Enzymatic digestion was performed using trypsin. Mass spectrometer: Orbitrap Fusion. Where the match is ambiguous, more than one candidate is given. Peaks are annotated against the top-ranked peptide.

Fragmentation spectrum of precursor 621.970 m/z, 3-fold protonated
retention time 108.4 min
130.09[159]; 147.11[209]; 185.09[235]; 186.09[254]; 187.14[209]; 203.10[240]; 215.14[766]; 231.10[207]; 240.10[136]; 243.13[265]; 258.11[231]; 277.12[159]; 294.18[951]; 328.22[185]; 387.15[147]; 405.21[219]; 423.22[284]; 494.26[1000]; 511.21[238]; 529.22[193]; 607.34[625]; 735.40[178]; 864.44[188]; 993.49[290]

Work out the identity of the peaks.
147.11 -> y1; 294.18 -> y2; 423.22 -> y3; 494.26 -> y4; 607.34 -> y5; 735.40 -> y6; 864.44 -> y7; 993.49 -> y8; 185.09 -> b2; 529.22 -> b5; 130.09 -> y1-NH3; 405.21 -> y3-H2O; 511.21 -> b5-H2O; 186.09 -> int AN; 187.14 -> int LT-CO; 203.10 -> int TE-CO; 215.14 -> int LT; 231.10 -> int TE; 240.10 -> int EQ-H2O; 258.11 -> int EQ; 277.12 -> int EF; 387.15 -> int EEQ

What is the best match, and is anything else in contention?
{"[Acetyl]-AANTEQLTEEQIAEFK": "99%"}

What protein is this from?
Calmodulin (P04352), residues 2 to 17.

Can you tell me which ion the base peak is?
For m/z 494.26, the assignment is y4: the last 4 residues (AEFK), charge 1+.

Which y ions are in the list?
y1, y2, y3, y4, y5, y6, y7 and y8.

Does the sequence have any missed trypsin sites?
No, none.